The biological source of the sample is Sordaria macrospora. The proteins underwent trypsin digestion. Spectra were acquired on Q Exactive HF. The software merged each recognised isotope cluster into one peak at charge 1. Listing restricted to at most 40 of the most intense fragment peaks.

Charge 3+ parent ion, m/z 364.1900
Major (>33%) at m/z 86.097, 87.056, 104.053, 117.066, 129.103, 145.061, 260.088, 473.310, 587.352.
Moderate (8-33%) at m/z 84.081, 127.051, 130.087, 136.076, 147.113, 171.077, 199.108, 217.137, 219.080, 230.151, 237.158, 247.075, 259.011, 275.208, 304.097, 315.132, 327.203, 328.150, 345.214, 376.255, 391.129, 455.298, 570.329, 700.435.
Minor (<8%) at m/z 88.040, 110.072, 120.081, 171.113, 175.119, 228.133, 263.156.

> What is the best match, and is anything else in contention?
SGDMLNPTKK (confidence 99%)

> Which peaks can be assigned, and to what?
{"84.081": "imm(K-NH3)", "86.097": "imm(L/I)", "87.056": "imm(N)", "88.040": "imm(D)", "104.053": "imm(M)", "117.066": "a2", "127.051": "b2-H2O", "129.103": "y1-H2O", "130.087": "y1-NH3", "145.061": "b2", "147.113": "y1", "171.113": "int PT-CO", "199.108": "int PT", "219.080": "int DM-CO", "228.133": "int LN", "230.151": "int TK", "237.158": "y4^2+", "247.075": "int DM", "260.088": "b3", "275.208": "y2", "304.097": "int GDM", "327.203": "int PTK", "376.255": "y3", "391.129": "b4", "455.298": "y4-H2O", "473.310": "y4", "570.329": "y5-NH3", "587.352": "y5", "700.435": "y6"}

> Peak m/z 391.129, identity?
Peak at m/z 391.129, assigned b4: the first 4 residues (SGDM), charge 1+.

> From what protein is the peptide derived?
Pyruvate carboxylase (SMACR_05967, A0A8S8ZUM7), residues 680 to 689.